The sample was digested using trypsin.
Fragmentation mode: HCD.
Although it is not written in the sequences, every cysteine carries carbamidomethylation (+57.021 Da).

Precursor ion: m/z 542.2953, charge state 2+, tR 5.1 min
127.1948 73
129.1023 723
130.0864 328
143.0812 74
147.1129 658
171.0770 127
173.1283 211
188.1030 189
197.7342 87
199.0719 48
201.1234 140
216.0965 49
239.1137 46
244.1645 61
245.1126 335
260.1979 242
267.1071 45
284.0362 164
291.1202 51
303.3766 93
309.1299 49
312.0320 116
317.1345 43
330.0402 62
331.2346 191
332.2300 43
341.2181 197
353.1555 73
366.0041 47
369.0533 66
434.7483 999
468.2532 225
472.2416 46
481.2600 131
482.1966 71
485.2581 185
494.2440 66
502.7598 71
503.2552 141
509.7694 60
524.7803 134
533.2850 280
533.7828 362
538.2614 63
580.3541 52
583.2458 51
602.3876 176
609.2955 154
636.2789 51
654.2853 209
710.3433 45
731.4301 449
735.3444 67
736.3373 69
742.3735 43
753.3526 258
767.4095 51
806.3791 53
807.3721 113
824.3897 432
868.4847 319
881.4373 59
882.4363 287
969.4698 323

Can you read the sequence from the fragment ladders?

For precursor m/z 542.2953 and charge 2+: neutral mass 1082.576 Da.

y series read C-terminus first; origin at water plus a proton (19.018):
y1 147.1129: +128.0951 = K
y2 260.1979: +113.0850 = L/I
y3 331.2346: +71.0367 = A
y? 602.3876: +271.1530 = a gap of unknown composition
y? 731.4301: +129.0425 = E
y? 868.4847: +137.0546 = H
What remains between the final y ion and the whole peptide (MH+)? 215.10 = possibly N + T, or Q + S

Reading the b ions from the N-terminus, with a proton (1.007) as the start:
b2 216.0965: +215.0892 = possibly N + T, or Q + S
b3 353.1555: +137.0590 = H
b4 482.1966: +129.0411 = E
b5 583.2458: +101.0492 = T
b6 654.2853: +71.0395 = A
b7 753.3526: +99.0673 = V
b8 824.3897: +71.0371 = A
Step from the last b ion to MH+ less water: 241.18 = possibly K + L/I

Result: [gap 215.0892]HETAVALK, incomplete where a mass is shown. Any L could be I.

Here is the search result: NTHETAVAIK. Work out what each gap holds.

Gap 215.0892 -> NT (215.091)
Its calculated mass is 1082.572 Da, and the precursor gives 1082.576.

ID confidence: 0.99
Peak identities: 434.7483 is y8^2 | 129.1023 is y1-H2O | 147.1129 is y1 | 731.4301 is y7 | 824.3897 is b8 | 533.7828 is precursor-NH3^2 | 130.0864 is y1-NH3 | 868.4847 is y8 | 533.2850 is precursor-H2O^2 | 753.3526 is b7 | 260.1979 is y2 | 654.2853 is b6 | 331.2346 is y3 | 188.1030 is a2 | 602.3876 is y6 | 807.3721 is b8-NH3 | 353.1555 is b3 | 482.1966 is b4 | 735.3444 is b7-H2O | 806.3791 is b8-H2O | 636.2789 is b6-H2O | 583.2458 is b5 | 216.0965 is b2 | 199.0719 is b2-NH3 | 239.1137 is int TH | 267.1071 is int HE